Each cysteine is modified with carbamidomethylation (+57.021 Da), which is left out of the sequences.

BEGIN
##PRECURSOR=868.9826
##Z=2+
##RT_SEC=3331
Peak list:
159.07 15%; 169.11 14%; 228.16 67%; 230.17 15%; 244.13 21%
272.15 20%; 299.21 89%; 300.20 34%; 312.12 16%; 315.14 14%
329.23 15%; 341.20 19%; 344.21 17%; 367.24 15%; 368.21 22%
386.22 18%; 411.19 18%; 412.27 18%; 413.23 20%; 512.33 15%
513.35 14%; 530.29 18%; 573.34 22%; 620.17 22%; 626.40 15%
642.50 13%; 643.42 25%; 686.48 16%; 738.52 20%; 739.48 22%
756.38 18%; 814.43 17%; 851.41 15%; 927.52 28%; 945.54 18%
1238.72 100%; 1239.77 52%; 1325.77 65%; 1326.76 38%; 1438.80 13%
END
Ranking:
  LNALSPDVLQLSGANPK: 99%
PTMs: none; Calculated mass: 1735.9468 Da; Error: +2.2 ppm; Share of listed intensity explained: 57%; Source protein: tRNA pseudouridine synthase A, putative (Tb10.70.0780, Q38AZ7); Organism: Trypanosoma brucei; Observed mass: 1735.951 Da
Matched peaks: y2 (244.13); y6 (573.34); y7 (686.48); y8 (814.43); y9 (927.52); y12 (1238.72); y12++ (620.17); y13 (1325.77); y14 (1438.80); b2 (228.16); b3 (299.21); y3-NH3 (341.20); y4-H2O (411.19); y12 M+1 (1239.77); y13 M+1 (1326.76)

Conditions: The sample was taken from Trypanosoma brucei. Experimental condition: strain: procyclic form 29-13; material: mitochondrial extract; extract: streptavidin pulldown of biotinylated proteins; genotype: RESC6-TurboID, RESC14 RNAi. For digestion, trypsin was used. Spectra from Orbitrap Fusion Lumos, fragmentation method HCD. Fragment masses are of low resolution, good to about 0.5 m/z.